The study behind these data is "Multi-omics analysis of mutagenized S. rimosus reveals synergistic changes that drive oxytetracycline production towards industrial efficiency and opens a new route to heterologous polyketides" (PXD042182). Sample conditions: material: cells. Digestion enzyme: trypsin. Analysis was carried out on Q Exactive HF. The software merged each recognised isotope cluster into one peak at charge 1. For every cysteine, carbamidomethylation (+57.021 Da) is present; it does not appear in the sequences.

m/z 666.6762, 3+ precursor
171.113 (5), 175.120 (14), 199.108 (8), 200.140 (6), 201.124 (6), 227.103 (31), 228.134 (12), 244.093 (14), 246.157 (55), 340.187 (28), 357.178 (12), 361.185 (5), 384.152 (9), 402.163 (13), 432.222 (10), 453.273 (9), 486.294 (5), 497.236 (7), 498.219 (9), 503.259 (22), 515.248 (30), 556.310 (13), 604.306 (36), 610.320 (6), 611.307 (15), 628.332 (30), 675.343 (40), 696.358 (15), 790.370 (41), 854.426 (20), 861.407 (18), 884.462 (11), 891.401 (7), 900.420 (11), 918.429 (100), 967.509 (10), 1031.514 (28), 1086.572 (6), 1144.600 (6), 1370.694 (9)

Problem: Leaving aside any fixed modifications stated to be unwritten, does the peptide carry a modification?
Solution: No modifications to list.

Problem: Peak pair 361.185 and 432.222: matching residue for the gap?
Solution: It works out to 71.037, which fits alanine (A) (residue mass 71.037).

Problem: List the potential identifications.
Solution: INESAIPEILGADATAADAR
Confidence: 99%

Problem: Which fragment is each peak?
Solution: int(LG) = 171.113, y1 = 175.120, int(PE-CO) = 199.108, a2 = 200.140, int(PE) = 227.103, b2 = 228.134, int(NE) = 244.093, y2 = 246.157, int(IPE) = 340.187, b3 = 357.178, y3 = 361.185, int(NESA) = 402.163, y4 = 432.222, int(IPEI) = 453.273, b5-H2O = 497.236, b5-NH3 = 498.219, y5 = 503.259, b5 = 515.248, y6 = 604.306, b6-H2O = 610.320, b6-NH3 = 611.307, b6 = 628.332, y7 = 675.343, y8 = 790.370, b8 = 854.426, y9 = 861.407, y10-H2O = 900.420, y10 = 918.429, b9 = 967.509, y11 = 1031.514, y12 = 1144.600, y14 = 1370.694

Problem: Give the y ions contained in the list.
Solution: y1, y2, y3, y4, y5, y6, y7, y8, y9, y10, y11, y12 and y14.

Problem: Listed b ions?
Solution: b2, b3, b5, b6, b8 and b9.

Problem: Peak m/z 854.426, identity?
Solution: At m/z 854.426 the ion is b8, which denotes the first 8 residues (INESAIPE), charge 1+.